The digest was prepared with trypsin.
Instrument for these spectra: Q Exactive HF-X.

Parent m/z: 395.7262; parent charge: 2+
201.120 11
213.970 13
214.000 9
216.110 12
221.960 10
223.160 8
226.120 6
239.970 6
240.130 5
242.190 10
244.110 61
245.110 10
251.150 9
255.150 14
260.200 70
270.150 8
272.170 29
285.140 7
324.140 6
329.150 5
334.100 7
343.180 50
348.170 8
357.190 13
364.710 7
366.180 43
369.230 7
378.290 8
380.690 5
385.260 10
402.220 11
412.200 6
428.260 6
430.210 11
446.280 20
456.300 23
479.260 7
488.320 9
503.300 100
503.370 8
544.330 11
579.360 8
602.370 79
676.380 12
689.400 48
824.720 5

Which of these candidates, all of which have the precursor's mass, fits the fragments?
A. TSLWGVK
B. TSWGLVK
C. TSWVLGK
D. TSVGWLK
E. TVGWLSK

Option D, TSVGWLK. How many b and y ions match? 2 for A, 2 for B, 2 for C, 5 for D and 2 for E.

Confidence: firm
Marked peaks: y2 (260.200); y3 (446.280); y4 (503.300); y5 (602.370); y6 (689.400); y2-H2O (242.190); b3-H2O (270.150); internal VGW (343.180); internal SVGW (430.210)